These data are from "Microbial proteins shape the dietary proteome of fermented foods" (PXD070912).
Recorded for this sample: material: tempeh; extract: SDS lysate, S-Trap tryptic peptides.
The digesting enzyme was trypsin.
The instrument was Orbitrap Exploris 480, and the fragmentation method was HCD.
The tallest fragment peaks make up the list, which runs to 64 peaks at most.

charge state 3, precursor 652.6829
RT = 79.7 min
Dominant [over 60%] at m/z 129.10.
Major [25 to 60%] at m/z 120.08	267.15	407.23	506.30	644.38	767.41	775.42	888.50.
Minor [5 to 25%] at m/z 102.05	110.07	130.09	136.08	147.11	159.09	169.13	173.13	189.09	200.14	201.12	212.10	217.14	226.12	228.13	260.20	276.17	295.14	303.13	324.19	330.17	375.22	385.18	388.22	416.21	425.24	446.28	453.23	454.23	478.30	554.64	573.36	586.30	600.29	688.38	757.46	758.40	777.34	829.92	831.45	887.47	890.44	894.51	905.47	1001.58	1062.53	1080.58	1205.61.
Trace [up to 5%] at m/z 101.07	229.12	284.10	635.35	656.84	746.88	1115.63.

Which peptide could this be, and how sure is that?
FFKPNLEADHIPTWLK (prob. 99%)

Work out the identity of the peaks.
147.11 y1 +K; 260.20 y2 +L; 446.28 y3 +W; 644.38 y5 +PT; 757.46 y6 +I; 894.51 y7 +H; 1080.58 y9 +AD; 767.41 y13 2+; 831.45 y14 2+ +K; 554.64 y14 3+; 295.14 b2 +FF; 1062.53 b9; 600.29 b10 2+ +H; 656.84 b11 2+ +I; 905.47 b15 2+; 129.10 y1-H2O; 130.09 y1-NH3; 758.40 y13-H2O 2+; 746.88 b13-H2O 2+; 267.15 a2; 385.18 int PTW; 454.23 int PNLE; 102.05 Imm-E; 110.07 Imm-H; 120.08 Imm-F; 159.09 Imm-W
Apparently also in the isolation window: TSNILSDVVDLK (2+, m/z 652.36): 189.09 b2; 303.13 b3; 375.22 y3; 416.21 b4; 573.36 y5; 688.38 y6; 775.42 y7; 888.50 y8; 1001.58 y9; 1115.63 y10